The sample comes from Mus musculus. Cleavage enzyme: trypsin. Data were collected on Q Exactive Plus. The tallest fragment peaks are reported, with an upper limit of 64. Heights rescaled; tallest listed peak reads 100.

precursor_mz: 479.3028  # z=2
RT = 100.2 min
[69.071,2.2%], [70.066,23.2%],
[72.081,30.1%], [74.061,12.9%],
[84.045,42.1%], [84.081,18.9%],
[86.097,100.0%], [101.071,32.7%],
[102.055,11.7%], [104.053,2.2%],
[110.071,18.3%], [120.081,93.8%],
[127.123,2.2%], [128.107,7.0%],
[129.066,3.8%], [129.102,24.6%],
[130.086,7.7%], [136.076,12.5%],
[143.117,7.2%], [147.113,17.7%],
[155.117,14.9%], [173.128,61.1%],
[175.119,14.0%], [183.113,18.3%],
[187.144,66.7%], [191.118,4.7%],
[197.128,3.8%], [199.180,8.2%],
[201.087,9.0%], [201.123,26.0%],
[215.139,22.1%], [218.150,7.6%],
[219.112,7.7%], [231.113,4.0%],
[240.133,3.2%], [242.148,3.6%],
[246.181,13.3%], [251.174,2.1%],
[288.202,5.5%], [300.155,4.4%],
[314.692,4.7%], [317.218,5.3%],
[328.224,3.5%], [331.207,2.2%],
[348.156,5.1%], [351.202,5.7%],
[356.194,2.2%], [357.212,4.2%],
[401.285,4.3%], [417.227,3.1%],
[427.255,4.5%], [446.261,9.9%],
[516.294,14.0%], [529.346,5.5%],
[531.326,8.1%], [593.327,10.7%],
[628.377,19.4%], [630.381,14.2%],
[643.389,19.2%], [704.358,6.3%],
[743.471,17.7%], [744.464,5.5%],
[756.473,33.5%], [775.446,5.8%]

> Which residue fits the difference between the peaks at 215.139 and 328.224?
The residue mass of leucine or isoleucine (L/I) is 113.084, which matches the gap of 113.085.

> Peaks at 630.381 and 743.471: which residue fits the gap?
The two peaks differ by 113.090; this matches leucine or isoleucine (L/I), residue mass 113.084.

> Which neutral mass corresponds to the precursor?
956.591 Da [(m/z − 1.00728) × 2].

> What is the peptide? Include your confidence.
TLLLAEVAK
Probability correct: 99%

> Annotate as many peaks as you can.
Imm-V (72.081); a1 (74.061); Imm-E-H2O (84.045); Imm-K-NH3 (84.081); Imm-L/I (86.097); Imm-E (102.055); y1-H2O (129.102); y1-NH3 (130.086); y1 (147.113); a2 (187.144); b2-H2O (197.128); y2-NH3 (201.123); b2 (215.139); y2 (218.150); AEV internal (300.155); y3 (317.218); b3 (328.224); LLAE internal (427.255); y4 (446.261); y6 (630.381); y7 (743.471)

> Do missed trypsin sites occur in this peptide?
Count: 0.

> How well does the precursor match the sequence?
The mass error is +0.4 ppm, as the calculated m/z is 479.3026.

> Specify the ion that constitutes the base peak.
It is Imm-L/I at m/z 86.097: the immonium ion of leucine or isoleucine.